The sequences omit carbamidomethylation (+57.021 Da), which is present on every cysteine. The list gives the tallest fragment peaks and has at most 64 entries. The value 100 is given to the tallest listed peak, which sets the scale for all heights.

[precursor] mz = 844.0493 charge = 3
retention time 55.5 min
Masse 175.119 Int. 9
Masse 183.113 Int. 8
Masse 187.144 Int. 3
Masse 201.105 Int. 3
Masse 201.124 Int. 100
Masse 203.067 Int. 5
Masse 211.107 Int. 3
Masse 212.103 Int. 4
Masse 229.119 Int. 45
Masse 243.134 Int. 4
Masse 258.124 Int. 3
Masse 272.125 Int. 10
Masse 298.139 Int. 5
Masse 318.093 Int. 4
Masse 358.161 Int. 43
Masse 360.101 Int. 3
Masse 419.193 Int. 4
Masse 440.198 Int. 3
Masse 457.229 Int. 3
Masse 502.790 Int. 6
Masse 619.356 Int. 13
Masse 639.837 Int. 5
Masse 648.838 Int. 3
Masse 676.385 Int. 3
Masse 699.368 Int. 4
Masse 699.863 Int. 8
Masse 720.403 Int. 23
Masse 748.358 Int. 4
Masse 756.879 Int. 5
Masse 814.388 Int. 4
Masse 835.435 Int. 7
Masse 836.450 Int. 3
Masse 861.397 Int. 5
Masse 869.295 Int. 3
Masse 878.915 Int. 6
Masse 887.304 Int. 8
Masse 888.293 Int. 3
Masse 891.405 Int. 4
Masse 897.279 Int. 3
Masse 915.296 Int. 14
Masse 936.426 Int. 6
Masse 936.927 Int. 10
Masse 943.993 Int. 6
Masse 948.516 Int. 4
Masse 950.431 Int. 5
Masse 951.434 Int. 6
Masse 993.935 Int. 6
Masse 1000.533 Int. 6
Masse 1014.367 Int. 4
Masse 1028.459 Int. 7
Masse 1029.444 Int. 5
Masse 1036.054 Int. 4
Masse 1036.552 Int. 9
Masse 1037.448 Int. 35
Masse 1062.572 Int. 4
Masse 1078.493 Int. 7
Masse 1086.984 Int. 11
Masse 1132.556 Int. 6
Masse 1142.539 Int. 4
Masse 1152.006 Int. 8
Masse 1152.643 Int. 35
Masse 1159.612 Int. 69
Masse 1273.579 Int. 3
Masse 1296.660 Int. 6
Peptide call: DIEVSDDEDDTHPNIDTPSLFR (confident)
Modifications: none
Chemical formula: C106H160N28O44
Theoretical neutral mass: 2529.1143 Da
Share of listed intensity explained: 68%
Cleavages seen: 17 of 21
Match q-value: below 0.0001
Peaks accounted for:
Masse 175.119 Int. 9 y1
Masse 183.113 Int. 8 ?
Masse 187.144 Int. 3 ?
Masse 201.105 Int. 3 ?
Masse 201.124 Int. 100 a2
Masse 203.067 Int. 5 SD internal
Masse 211.107 Int. 3 b2-H2O
Masse 212.103 Int. 4 PN internal
Masse 229.119 Int. 45 b2
Masse 243.134 Int. 4 IE internal
Masse 258.124 Int. 3 ?
Masse 272.125 Int. 10 ?
Masse 298.139 Int. 5 ?
Masse 318.093 Int. 4 SDD internal
Masse 358.161 Int. 43 b3
Masse 360.101 Int. 3 ?
Masse 419.193 Int. 4 ?
Masse 440.198 Int. 3 ?
Masse 457.229 Int. 3 b4
Masse 502.790 Int. 6 ?
Masse 619.356 Int. 13 y5
Masse 639.837 Int. 5 y11-H2O^2
Masse 648.838 Int. 3 y11^2
Masse 676.385 Int. 3 ?
Masse 699.368 Int. 4 y12^2
Masse 699.863 Int. 8 ?
Masse 720.403 Int. 23 y6
Masse 748.358 Int. 4 y13-NH3^2
Masse 756.879 Int. 5 y13^2
Masse 814.388 Int. 4 y14^2
Masse 835.435 Int. 7 y7
Masse 836.450 Int. 3 ?
Masse 861.397 Int. 5 ?
Masse 869.295 Int. 3 ?
Masse 878.915 Int. 6 y15^2
Masse 887.304 Int. 8 ?
Masse 888.293 Int. 3 ?
Masse 891.405 Int. 4 ?
Masse 897.279 Int. 3 ?
Masse 915.296 Int. 14 ?
Masse 936.426 Int. 6 y16^2
Masse 936.927 Int. 10 y16^2 M+1
Masse 943.993 Int. 6 ?
Masse 948.516 Int. 4 y8
Masse 950.431 Int. 5 ?
Masse 951.434 Int. 6 ?
Masse 993.935 Int. 6 y17^2
Masse 1000.533 Int. 6 ?
Masse 1014.367 Int. 4 ?
Masse 1028.459 Int. 7 y18-H2O^2
Masse 1029.444 Int. 5 ?
Masse 1036.054 Int. 4 ?
Masse 1036.552 Int. 9 ?
Masse 1037.448 Int. 35 y18^2
Masse 1062.572 Int. 4 y9
Masse 1078.493 Int. 7 ?
Masse 1086.984 Int. 11 y19^2
Masse 1132.556 Int. 6 ?
Masse 1142.539 Int. 4 ?
Masse 1152.006 Int. 8 ?
Masse 1152.643 Int. 35 ?
Masse 1159.612 Int. 69 y10
Masse 1273.579 Int. 3 ?
Masse 1296.660 Int. 6 y11

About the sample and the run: Enzyme: trypsin. Frag. method: HCD.